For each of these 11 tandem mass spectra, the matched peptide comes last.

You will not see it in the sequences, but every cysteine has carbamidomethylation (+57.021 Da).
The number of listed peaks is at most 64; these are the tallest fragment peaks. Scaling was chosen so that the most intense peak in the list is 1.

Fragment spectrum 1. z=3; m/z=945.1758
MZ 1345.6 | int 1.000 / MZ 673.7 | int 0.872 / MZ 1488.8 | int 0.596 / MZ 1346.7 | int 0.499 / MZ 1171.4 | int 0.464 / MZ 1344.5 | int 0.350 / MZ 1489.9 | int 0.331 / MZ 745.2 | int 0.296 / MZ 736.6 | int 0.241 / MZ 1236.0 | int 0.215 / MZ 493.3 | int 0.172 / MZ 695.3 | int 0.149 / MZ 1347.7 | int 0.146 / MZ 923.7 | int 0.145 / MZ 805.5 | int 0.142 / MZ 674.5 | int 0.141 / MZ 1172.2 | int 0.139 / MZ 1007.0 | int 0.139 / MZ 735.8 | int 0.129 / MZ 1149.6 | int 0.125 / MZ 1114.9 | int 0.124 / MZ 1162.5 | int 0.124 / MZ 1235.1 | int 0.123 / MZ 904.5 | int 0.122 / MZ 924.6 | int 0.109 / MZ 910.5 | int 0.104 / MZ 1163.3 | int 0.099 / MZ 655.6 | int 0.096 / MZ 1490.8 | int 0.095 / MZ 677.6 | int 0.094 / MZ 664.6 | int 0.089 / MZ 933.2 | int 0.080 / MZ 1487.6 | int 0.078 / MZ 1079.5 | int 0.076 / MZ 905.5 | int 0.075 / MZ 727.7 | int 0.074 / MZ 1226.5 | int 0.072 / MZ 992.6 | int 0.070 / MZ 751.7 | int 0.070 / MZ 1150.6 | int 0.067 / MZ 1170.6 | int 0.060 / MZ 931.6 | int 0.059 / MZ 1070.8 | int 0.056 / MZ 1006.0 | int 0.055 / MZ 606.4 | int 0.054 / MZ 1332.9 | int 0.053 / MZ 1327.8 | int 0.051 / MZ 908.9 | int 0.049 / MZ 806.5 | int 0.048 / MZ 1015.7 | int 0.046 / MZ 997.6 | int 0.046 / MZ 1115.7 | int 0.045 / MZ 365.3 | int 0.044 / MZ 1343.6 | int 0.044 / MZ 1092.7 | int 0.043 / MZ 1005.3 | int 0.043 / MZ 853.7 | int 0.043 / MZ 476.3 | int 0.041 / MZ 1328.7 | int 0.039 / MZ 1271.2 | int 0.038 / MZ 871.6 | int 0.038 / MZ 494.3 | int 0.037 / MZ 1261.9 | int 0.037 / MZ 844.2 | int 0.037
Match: VLNGLKETYNSLGVPVGSTVQAIQAM[+15.9949]K (99%)
Formula: C124H209N33O40S | From protein: Allophycocyanin beta subunit (apcB, O68970) | Location: 108-134 | Order taken from the database: V1-L12, P15-V16, S18-T19, Q21-A22, A25-M26
Fragment matches: 365.3 (y3); 476.3 (y4-NH3); 493.3 (y4); 494.3 (y4 iso1); 606.4 (y5); 664.6 (y13-H2O^2); 673.7 (y13^2); 695.3 (b13^2); 745.2 (b14^2); 751.7 (y15^2); 805.5 (y7); 806.5 (y7 iso1); 871.6 (b17^2); 904.5 (y8); 905.5 (y8 iso1); 1006.0 (b20-H2O^2); 1092.7 (y10); 1114.9 (b22^2); 1149.6 (y11); 1150.6 (y11 iso1); 1171.4 (b23^2); 1235.1 (b24^2); 1327.8 (y13-H2O); 1332.9 (b12); 1344.5 (b26^2); 1345.6 (y13); 1346.7 (y13 iso1); 1488.8 (b14); 1489.9 (b14 iso1)

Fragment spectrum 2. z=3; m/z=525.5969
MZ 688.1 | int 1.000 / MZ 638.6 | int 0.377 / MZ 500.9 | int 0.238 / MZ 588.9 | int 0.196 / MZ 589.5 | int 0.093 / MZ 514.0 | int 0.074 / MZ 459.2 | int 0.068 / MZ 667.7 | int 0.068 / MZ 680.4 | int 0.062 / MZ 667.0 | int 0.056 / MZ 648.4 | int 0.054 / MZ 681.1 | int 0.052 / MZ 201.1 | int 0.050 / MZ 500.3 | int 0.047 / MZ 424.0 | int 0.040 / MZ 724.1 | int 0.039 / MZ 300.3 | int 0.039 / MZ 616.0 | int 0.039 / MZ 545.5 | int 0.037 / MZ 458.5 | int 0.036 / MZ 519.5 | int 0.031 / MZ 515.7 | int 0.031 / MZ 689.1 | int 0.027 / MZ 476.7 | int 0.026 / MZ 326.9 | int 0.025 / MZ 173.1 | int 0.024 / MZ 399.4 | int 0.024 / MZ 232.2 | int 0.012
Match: AEVVSQDERESGLR (90%)
Formula: C63H107N21O26 | From protein: 3-dehydroquinate synthase (aroB, B1XKA0) | Location: 231-244 | Order taken from the database: A1-E2, Q6-D7, E8-S11, G12-R14
Fragment matches: 201.1 (b2); 300.3 (b3); 424.0 (y7^2); 545.5 (y9^2); 588.9 (y10^2); 616.0 (b11^2); 638.6 (y11^2); 688.1 (y12^2)

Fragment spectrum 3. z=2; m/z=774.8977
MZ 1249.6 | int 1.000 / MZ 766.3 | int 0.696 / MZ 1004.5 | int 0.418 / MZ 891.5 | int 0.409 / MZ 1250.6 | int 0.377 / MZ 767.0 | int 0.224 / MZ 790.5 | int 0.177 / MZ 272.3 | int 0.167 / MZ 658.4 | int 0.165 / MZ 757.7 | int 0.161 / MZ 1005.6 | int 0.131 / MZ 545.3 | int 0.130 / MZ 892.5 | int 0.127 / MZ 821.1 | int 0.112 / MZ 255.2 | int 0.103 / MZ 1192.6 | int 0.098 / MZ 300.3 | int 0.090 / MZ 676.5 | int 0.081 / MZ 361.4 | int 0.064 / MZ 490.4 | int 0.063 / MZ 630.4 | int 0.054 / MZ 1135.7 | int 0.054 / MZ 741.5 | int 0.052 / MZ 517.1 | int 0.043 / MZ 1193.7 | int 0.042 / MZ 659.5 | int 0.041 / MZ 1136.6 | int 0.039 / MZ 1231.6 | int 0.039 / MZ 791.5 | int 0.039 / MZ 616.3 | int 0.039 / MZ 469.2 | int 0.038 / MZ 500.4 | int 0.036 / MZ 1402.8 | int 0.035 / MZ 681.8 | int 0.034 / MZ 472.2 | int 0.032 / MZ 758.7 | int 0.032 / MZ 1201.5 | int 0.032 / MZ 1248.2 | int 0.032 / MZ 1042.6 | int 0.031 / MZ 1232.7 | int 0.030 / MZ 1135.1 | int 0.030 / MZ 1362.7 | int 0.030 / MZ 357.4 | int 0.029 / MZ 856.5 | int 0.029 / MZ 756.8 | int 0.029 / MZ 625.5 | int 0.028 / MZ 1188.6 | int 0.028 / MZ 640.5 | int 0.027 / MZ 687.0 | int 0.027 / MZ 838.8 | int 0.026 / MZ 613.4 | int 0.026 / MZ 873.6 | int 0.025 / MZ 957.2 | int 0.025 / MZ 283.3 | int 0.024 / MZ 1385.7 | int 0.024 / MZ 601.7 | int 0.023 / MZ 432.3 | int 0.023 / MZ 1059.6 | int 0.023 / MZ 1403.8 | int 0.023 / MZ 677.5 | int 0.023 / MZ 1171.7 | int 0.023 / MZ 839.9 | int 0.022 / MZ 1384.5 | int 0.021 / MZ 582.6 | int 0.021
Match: WLGGMLTNWETIK (99%)
Formula: C72H109N17O19S | From protein: Small ribosomal subunit protein uS2 (rpsB, B1XQQ1) | Location: 96-108 | Order taken from the database: T11-I12
Fragment matches: 272.3 (a2); 300.3 (b2); 357.4 (b3); 361.4 (y3); 490.4 (y4); 545.3 (b5); 625.5 (y11^2); 630.4 (a6); 640.5 (b6-H2O); 658.4 (b6); 676.5 (y5); 677.5 (y5 iso1); 741.5 (b7-H2O); 766.3 (p-H2O^2); 790.5 (y6); 791.5 (y6 iso1); 856.5 (b8-NH3); 891.5 (y7); 892.5 (y7 iso1); 1004.5 (y8); 1005.6 (y8 iso1); 1042.6 (b9-NH3); 1059.6 (b9); 1135.7 (y9); 1136.6 (y9 iso1); 1171.7 (b10-NH3); 1188.6 (b10); 1192.6 (y10); 1193.7 (y10 iso1); 1231.6 (y11-H2O); 1249.6 (y11); 1250.6 (y11 iso1); 1362.7 (y12); 1385.7 (b12-NH3); 1402.8 (b12); 1403.8 (b12 iso1)

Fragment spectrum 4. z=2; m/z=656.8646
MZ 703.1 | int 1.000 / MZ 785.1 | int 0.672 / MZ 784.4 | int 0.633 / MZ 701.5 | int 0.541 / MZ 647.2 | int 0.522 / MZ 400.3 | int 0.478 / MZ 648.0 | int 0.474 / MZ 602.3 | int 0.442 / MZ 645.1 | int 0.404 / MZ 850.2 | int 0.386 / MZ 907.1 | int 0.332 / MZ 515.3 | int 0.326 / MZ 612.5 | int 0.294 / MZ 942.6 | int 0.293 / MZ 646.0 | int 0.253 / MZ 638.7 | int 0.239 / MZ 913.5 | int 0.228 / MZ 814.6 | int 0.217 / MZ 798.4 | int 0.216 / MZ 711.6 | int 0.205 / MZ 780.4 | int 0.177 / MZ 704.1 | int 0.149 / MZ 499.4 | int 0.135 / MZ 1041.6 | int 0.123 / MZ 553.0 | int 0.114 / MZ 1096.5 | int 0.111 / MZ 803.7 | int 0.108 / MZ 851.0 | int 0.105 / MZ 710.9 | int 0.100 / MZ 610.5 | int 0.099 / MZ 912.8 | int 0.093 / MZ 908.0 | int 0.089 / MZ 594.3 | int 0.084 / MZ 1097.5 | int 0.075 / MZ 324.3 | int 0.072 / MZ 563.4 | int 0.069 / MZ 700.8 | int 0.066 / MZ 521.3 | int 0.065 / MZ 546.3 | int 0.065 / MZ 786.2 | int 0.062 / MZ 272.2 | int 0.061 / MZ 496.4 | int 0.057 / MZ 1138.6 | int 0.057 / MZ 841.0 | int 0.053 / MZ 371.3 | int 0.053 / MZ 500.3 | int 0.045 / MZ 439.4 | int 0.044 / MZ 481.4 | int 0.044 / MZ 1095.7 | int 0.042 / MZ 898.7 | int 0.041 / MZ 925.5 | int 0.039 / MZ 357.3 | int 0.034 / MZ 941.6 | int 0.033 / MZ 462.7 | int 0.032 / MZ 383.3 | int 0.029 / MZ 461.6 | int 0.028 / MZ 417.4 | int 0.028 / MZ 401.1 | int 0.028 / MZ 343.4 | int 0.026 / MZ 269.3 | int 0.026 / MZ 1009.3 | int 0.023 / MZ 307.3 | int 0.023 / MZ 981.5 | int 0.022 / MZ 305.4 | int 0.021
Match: TGIVQIVSDPQR (99%)
Formula: C56H97N17O19 | From protein: Aspartate--tRNA(Asp/Asn) ligase (aspS, B1XNY9) | Location: 42-53 | Order taken from the database: T1-I3, P10-Q11
Fragment matches: 272.2 (b3); 343.4 (a4); 371.3 (b4); 383.3 (y3-NH3); 400.3 (y3); 481.4 (b5-H2O); 499.4 (b5); 500.3 (b5 iso1); 515.3 (y4); 602.3 (y5); 612.5 (b6); 701.5 (y6); 711.6 (b7); 798.4 (b8); 814.6 (y7); 913.5 (b9); 925.5 (y8-NH3); 942.6 (y8); 1041.6 (y9); 1138.6 (b11)

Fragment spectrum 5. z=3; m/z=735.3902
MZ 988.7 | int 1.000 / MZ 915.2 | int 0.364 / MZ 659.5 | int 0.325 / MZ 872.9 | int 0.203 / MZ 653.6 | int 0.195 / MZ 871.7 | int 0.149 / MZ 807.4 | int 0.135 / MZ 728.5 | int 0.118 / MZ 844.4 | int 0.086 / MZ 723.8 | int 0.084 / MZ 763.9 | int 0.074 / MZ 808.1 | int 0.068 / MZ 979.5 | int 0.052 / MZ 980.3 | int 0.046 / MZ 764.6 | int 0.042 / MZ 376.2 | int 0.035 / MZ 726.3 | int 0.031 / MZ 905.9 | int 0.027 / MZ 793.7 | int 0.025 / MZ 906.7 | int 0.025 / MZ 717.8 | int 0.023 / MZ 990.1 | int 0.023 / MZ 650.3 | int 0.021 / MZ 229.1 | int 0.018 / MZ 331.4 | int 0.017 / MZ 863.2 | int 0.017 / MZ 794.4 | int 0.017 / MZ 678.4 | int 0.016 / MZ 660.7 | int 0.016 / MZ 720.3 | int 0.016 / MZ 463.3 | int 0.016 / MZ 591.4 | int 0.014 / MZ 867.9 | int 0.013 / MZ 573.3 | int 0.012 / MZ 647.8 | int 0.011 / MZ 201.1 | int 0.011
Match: DIFSQSAGVAEVIEKNDILR (90%)
Formula: C96H158N26O33 | From protein: DNA-directed RNA polymerase subunit beta' (rpoC2, B1XHW1) | Location: 657-676 | Order taken from the database: D1-I2, G8-E14, K15-R20
Fragment matches: 376.2 (b3); 653.6 (y18-H2O^3); 659.5 (b13^2 or y18^3); 723.8 (b14^2); 728.5 (y13^2); 763.9 (y14^2); 807.4 (y15^2); 871.7 (y16^2); 915.2 (y17^2); 979.5 (y18-H2O^2); 988.7 (y18^2)

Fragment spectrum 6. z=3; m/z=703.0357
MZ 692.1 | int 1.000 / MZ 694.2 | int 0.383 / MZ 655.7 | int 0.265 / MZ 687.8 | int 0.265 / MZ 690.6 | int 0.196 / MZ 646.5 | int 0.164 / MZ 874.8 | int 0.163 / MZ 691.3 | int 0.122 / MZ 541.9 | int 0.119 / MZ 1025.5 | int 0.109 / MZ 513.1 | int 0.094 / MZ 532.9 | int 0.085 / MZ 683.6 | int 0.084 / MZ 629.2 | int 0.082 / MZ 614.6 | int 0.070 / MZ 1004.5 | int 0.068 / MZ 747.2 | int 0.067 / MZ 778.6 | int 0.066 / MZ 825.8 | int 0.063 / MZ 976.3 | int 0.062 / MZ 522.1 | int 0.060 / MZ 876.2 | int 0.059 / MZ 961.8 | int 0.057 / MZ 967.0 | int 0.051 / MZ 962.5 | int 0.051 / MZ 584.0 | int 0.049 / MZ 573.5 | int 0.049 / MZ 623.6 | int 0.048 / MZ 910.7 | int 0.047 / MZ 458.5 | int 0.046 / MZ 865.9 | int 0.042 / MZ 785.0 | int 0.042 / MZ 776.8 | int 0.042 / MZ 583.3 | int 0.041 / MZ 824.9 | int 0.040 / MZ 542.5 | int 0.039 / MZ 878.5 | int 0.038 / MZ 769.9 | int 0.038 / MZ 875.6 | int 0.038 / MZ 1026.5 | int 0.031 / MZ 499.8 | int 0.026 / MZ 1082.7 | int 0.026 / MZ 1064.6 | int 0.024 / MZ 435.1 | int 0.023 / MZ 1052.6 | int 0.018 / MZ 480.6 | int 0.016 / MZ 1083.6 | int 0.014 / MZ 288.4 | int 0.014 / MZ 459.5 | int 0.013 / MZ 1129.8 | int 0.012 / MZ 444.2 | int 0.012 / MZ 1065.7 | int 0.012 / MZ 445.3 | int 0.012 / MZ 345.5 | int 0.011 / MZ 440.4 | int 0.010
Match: DHLVNLDAFPVGTNPTQIR (90%)
Formula: C93H147N27O29 | From protein: Glucosylglycerol-phosphate synthase (ggpS, O65979) | Location: 252-270 | Order taken from the database: D1-L6, D7-A8, P10-T13, P15-I18
Fragment matches: 513.1 (b9^2); 532.9 (y10-H2O^2); 541.9 (y10^2); 690.6 (b13^2); 692.1 (b6); 747.2 (b14^2); 878.5 (b8); 967.0 (b18^2); 1025.5 (b9); 1026.5 (b9 iso1); 1082.7 (y10); 1083.6 (y10 iso1)

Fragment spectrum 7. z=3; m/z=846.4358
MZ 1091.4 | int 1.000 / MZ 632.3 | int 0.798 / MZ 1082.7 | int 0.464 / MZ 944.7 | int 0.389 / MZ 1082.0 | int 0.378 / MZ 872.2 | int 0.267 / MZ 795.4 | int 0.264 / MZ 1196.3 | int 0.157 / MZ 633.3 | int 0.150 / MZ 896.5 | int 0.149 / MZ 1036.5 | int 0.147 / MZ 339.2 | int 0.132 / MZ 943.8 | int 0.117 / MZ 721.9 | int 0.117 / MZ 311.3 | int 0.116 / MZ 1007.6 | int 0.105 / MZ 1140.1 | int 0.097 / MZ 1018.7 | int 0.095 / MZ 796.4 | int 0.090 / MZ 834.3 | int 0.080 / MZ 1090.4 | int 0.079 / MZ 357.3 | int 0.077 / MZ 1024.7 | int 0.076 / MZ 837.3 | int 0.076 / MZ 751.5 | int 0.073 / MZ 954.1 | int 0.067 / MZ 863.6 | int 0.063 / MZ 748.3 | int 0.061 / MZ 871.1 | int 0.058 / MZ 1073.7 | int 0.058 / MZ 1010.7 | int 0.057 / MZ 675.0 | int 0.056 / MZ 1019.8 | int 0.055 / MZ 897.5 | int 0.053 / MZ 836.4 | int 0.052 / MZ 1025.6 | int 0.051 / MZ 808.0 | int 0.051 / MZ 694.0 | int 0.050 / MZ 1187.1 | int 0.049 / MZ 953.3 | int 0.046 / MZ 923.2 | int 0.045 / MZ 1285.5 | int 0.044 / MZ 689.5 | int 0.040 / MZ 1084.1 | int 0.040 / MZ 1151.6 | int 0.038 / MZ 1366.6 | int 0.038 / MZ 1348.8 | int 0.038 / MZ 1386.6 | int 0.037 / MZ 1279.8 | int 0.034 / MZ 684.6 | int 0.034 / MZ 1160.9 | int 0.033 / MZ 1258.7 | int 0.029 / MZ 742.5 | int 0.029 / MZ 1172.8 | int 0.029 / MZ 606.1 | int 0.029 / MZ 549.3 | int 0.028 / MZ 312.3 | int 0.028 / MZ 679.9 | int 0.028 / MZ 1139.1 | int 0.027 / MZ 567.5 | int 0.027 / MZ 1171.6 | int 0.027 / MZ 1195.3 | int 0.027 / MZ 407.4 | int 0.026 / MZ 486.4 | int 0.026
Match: EAGVPLNELIDQSFQTYPQFLK (99%)
Formula: C117H177N27O36 | From protein: Phosphoglucosamine mutase (glmM, B1XP15) | Location: 385-406 | Order taken from the database: E1-V4, P5-L9, P18-Q19, F20-L21
Fragment matches: 339.2 (b4-H2O); 357.3 (b4); 407.4 (y3); 549.3 (b6-H2O); 632.3 (y5); 633.3 (y5 iso1); 694.0 (y11^2); 751.5 (y12^2); 795.4 (y6); 796.4 (y6 iso1); 808.0 (y13^2); 872.2 (b16^2); 896.5 (y7); 897.5 (y7 iso1); 944.7 (b17-H2O^2); 1007.6 (y8-NH3); 1018.7 (b10-H2O); 1019.8 (b10-H2O iso1); 1024.7 (y8); 1025.6 (y8 iso1); 1036.5 (b10); 1082.0 (y18-H2O^2); 1091.4 (y18^2); 1151.6 (b11); 1171.6 (y9); 1196.3 (b21^2); 1258.7 (y10); 1279.8 (b12); 1366.6 (b13); 1386.6 (y11)

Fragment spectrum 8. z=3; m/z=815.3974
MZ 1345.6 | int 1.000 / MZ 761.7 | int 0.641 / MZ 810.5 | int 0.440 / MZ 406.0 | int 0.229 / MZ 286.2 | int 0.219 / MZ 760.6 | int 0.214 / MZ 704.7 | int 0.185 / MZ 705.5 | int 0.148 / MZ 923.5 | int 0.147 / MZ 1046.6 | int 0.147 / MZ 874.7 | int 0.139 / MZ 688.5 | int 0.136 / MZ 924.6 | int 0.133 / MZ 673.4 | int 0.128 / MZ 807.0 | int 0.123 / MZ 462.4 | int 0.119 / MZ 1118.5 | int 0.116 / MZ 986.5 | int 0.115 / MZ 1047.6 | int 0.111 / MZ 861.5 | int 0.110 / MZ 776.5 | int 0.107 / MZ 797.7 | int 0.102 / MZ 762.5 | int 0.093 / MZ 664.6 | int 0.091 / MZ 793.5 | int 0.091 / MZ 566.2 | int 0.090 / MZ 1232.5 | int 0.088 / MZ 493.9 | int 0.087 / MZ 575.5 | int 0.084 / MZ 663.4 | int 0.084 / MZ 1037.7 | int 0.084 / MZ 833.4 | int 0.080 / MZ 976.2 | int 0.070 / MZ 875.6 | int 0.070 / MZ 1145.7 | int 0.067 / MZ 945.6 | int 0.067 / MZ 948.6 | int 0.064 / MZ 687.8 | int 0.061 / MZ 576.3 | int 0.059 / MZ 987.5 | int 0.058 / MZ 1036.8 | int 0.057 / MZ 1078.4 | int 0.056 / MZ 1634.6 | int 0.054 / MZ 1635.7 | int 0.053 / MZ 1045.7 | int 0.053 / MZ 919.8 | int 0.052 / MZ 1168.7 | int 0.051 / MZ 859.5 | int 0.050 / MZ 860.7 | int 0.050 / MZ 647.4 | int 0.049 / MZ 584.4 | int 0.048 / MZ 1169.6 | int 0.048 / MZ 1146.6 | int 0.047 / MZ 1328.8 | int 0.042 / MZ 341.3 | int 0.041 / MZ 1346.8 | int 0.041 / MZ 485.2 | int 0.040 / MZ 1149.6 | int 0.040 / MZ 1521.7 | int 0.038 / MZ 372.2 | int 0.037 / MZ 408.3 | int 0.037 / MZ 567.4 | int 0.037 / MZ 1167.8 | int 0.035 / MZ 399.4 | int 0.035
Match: AFAQEDNPDKYELLPFYIDR (90%)
Formula: C113H162N26O35 | From protein: D-alanine--D-alanine ligase (ddl, B1XNQ0) | Location: 30-49 | Order taken from the database: A1-N7, P8-K10, Y11-E12, P15-F16, Y17-R20
Fragment matches: 406.0 (y6^2); 462.4 (y7^2); 566.2 (y4); 567.4 (y4 iso1); 664.6 (y10^2); 704.7 (b12^2); 761.7 (b13^2); 776.5 (b7); 793.5 (y6-NH3); 810.5 (y6); 923.5 (y7); 1036.8 (y8); 1328.8 (y10); 1521.7 (b13); 1634.6 (b14); 1635.7 (b14 iso1)

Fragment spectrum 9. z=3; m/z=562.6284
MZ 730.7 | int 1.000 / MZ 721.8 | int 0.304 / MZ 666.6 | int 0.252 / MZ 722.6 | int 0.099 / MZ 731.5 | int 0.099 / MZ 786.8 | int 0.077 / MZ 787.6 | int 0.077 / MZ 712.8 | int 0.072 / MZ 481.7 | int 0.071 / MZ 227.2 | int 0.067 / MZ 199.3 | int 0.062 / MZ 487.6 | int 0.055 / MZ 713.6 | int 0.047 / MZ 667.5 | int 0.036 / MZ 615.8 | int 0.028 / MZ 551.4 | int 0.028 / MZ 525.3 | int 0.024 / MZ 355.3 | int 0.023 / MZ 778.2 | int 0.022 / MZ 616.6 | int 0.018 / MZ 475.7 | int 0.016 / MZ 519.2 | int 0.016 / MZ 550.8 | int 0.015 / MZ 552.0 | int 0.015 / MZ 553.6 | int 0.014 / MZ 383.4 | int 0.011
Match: ILQTEMMIETLAHR (90%)
Formula: C72H124N20O22S2 | From protein: Global nitrogen regulator NtcA (ntcA, A0ABT6EYI7) | Location: 130-143 | Order taken from the database: M6-R14
Fragment matches: 199.3 (a2); 227.2 (b2); 355.3 (b3); 551.4 (y9^2); 615.8 (y10^2); 666.6 (y11^2); 721.8 (y12-H2O^2 or y12-NH3^2); 730.7 (y12^2); 786.8 (y13^2)

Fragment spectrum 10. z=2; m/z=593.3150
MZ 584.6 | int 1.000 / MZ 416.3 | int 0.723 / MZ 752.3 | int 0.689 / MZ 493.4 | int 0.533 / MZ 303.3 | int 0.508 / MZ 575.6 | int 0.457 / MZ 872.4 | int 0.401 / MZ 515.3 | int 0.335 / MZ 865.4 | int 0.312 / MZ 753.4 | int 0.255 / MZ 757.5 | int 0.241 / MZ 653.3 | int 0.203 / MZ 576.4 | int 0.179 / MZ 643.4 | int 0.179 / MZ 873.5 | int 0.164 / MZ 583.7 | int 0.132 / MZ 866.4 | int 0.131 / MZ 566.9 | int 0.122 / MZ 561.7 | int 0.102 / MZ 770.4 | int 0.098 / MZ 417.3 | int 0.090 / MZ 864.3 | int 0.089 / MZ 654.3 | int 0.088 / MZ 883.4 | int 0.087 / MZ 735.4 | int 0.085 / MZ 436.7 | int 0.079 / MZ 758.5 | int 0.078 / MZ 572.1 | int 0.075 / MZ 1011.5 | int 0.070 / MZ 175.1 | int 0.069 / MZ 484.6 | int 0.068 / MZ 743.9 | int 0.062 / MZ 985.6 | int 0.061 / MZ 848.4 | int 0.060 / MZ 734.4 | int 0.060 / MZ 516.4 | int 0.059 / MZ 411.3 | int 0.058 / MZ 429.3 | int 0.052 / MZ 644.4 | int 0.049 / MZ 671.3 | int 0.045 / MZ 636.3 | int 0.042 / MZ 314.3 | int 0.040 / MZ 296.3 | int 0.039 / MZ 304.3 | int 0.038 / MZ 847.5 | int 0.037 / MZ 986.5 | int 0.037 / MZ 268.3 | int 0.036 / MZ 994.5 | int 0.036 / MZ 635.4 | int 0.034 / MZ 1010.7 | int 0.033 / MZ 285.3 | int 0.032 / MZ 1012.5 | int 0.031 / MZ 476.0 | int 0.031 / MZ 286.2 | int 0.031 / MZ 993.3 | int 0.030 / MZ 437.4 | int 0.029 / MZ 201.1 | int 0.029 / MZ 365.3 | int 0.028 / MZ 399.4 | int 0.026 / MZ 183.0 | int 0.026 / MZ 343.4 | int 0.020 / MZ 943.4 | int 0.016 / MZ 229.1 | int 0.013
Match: EAIDNQVIQR (99%)
Formula: C49H84N16O18 | From protein: Phosphate acyltransferase (plsX, B1XPH6) | Location: 321-330 | Order taken from the database: E1-A2
Fragment matches: 175.1 (y1); 183.0 (b2-H2O); 201.1 (b2); 285.3 (y2-H2O); 296.3 (b3-H2O); 303.3 (y2); 314.3 (b3); 411.3 (b4-H2O); 416.3 (y3); 417.3 (y3 iso1); 429.3 (b4); 436.7 (y7^2); 493.4 (y8^2); 515.3 (y4); 516.4 (y4 iso1); 584.6 (p-H2O^2); 643.4 (y5); 644.4 (y5 iso1); 653.3 (b6-H2O); 671.3 (b6); 752.3 (b7-H2O); 757.5 (y6); 758.5 (y6 iso1); 770.4 (b7); 865.4 (b8-H2O); 872.4 (y7); 873.5 (y7 iso1); 883.4 (b8); 985.6 (y8); 986.5 (y8 iso1); 994.5 (b9-NH3); 1011.5 (b9); 1012.5 (b9 iso1)

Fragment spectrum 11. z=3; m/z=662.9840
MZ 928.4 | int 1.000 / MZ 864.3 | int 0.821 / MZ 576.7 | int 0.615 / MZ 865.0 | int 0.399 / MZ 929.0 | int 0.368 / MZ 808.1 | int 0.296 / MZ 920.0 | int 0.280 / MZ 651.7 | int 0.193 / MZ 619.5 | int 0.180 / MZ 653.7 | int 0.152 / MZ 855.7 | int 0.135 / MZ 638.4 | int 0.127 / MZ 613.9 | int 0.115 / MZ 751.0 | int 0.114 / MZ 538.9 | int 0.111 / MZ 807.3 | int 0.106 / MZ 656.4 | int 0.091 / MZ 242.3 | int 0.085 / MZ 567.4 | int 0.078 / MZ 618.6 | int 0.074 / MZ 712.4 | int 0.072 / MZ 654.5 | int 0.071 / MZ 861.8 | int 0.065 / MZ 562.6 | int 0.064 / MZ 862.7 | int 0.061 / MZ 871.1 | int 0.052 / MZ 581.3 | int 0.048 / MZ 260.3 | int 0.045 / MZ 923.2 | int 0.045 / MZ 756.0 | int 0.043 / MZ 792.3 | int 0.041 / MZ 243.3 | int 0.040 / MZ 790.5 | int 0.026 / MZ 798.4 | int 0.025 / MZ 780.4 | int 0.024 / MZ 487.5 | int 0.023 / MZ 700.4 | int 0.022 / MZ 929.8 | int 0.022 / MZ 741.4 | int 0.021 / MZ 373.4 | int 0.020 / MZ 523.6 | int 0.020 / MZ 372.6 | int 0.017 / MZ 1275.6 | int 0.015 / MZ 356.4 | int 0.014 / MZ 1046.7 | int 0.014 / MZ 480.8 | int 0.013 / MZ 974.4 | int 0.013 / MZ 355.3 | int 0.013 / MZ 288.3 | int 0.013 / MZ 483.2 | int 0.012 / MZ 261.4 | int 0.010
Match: FVDTIHM[+15.9949]WDNPQNIQL (98%)
Formula: C89H131N23O27S | From protein: D-fructose 1,6-bisphosphatase class 2/sedoheptulose 1,7-bisphosphatase (SYNPCC7002_A1301, B1XLK5) | Location: 330-345 | Order taken from the database: F1-V2, D3-D9, P11-Q12
Fragment matches: 242.3 (y2-H2O); 260.3 (y2); 373.4 (y3); 581.3 (b9^2); 638.4 (b10^2); 712.4 (y6); 751.0 (b12^2); 808.1 (b13^2); 855.7 (b14-H2O^2); 864.3 (b14^2); 871.1 (y14^2); 928.4 (b15^2); 1275.6 (b10)

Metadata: Species in the dataset: Synechococcus sp. and Picosynechococcus sp. PCC 7002. APEX2 proximity labelling was used to map the thylakoid lumen proteome of the cyanobacterium Synechococcus sp. PCC 7002. Biotinylated proteins from cells expressing lumen-targeted PsbU-APEX2 were compared with those from cells expressing cytoplasmic GFP-APEX2 (two independent samples each) by label-free proteomics. Protease: trypsin. Instrument: Q Exactive HF-X. Fragment m/z values are accurate only to about 0.5.